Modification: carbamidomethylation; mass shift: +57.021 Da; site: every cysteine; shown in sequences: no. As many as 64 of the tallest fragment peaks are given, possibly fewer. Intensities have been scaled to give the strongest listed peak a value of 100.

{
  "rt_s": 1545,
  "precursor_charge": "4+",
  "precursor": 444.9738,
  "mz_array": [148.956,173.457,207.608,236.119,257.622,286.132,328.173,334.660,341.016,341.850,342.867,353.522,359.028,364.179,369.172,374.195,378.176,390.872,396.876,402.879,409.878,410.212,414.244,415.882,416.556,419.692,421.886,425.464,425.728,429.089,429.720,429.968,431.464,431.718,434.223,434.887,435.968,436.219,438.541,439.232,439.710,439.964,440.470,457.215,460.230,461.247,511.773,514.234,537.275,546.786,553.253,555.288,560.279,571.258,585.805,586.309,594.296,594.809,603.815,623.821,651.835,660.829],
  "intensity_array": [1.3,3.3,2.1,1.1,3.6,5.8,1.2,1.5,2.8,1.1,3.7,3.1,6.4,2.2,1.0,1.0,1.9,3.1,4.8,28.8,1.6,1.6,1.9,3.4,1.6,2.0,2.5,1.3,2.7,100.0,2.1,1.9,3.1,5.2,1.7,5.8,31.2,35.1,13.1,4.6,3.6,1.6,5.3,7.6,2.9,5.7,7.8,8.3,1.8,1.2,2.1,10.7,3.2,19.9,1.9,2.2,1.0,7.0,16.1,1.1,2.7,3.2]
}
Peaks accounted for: [(425.728, "y8^2"), (461.247, "y9^2 +A"), (511.773, "y10^2 +T"), (555.288, "y11^2 +S"), (603.815, "y12^2 +P"), (402.879, "y12^3"), (421.886, "y13^3 +G"), (328.173, "b3 +[+43.0058]-GRA"), (457.215, "b4 +E"), (514.234, "b5 +G"), (257.622, "b5^2"), (571.258, "b6 +G"), (286.132, "b6^2"), (334.660, "b7^2 +P"), (378.176, "b8^2 +S"), (594.809, "y12-H2O^2"), (651.835, "y14-H2O^2"), (553.253, "b6-H2O"), (369.172, "b8-H2O^2"), (419.692, "b9-H2O^2"), (440.470, "prec-H2O^4")]
Candidate: [+43.0058]-GRAEGGPSTAAHSAHTVK
Probability correct: 0.35
Lower-ranked matches: anything else (0.65)
Measured neutral mass: 1775.866 Da

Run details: Origin (species): Mus musculus. Recorded for this sample: run type: fraction series; strain: C57BL/6; material: hippocampus; extract: synaptosome fraction; treatment: DSSO cross-linking; fraction: SCX fraction 19. The peptides come from proteins digested with trypsin. Acquisition: CID on LTQ Orbitrap Elite.